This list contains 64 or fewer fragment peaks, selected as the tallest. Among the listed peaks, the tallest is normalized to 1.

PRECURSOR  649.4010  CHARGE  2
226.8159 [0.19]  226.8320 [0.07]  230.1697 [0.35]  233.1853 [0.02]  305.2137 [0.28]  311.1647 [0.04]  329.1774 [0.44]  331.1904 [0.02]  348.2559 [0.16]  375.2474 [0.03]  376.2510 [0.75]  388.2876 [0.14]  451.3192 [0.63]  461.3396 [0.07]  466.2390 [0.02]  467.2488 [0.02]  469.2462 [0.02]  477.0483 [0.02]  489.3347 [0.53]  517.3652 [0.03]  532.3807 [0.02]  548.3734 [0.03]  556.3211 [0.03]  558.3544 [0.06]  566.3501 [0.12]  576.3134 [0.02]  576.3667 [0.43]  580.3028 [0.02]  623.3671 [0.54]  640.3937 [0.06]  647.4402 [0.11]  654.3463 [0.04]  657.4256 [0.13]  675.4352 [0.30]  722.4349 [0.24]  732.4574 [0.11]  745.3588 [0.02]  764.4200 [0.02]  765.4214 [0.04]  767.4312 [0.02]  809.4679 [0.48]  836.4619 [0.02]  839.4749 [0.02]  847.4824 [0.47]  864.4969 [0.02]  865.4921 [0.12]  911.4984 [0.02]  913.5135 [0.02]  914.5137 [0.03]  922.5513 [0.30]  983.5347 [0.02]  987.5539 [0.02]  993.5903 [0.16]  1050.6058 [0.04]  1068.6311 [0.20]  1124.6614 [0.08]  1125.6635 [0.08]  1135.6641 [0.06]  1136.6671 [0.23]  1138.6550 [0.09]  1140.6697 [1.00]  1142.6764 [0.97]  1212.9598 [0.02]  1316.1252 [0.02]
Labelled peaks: y1 +K(tmtpro) at 451.3192, y2 +D at 566.3501, y3 +G at 623.3671, y4 +V at 722.4349, y5 +S at 809.4679, y6 +I at 922.5513, b1 +(tmtpro)-A at 376.2510, b2 +I at 489.3347, b3 +S at 576.3667, b4 +V at 675.4352, b5 +G at 732.4574, b6 +D at 847.4824, b3-18 at 558.3544, b4-18 at 657.4256, a1 at 348.2559, a2 at 461.3396, a3 at 548.3734, a4 at 647.4402, precursor-18^2 at 640.3937, cleaved tag at 305.2137
Candidate peptides: {"(tmtpro)-AISVGDK(tmtpro)": 0.99}
Modifications: a TMTpro tag on the N-terminus and a TMTpro tag on K7
Molecular formula: C45[13C]14H102N10[15N]4O17
Mass error: -1.8 ppm
Intensity explained: 54%
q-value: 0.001
Precursor neutral mass: 1296.787 Da

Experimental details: Digestion protease: trypsin. Mass spectrometer used: Orbitrap Fusion Lumos.